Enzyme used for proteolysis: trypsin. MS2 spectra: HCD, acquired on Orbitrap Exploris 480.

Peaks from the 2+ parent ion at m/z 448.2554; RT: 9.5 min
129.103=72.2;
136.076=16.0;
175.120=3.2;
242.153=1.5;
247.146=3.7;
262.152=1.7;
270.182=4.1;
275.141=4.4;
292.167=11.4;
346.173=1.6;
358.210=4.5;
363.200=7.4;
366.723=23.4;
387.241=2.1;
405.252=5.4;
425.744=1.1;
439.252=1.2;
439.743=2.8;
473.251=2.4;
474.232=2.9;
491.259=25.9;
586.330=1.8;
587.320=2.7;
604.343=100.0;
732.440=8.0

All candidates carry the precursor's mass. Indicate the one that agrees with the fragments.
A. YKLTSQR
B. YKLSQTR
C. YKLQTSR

C (YKLQTSR). For the b and y ions, the match counts are 7 for A, 7 for B and 9 for C.

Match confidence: 99%
Fragment assignments: [(136.076, "imm. Y"), (175.120, "y1"), (242.153, "int LQ"), (262.152, "y2"), (275.141, "b2-NH3"), (292.167, "b2"), (346.173, "y3-NH3"), (358.210, "y6-NH3(2+)"), (363.200, "y3"), (366.723, "y6(2+)"), (387.241, "b3-H2O"), (405.252, "b3"), (439.252, "precursor-H2O(2+)"), (439.743, "precursor-NH3(2+)"), (473.251, "y4-H2O"), (474.232, "y4-NH3"), (491.259, "y4"), (586.330, "y5-H2O"), (587.320, "y5-NH3"), (604.343, "y5"), (732.440, "y6")]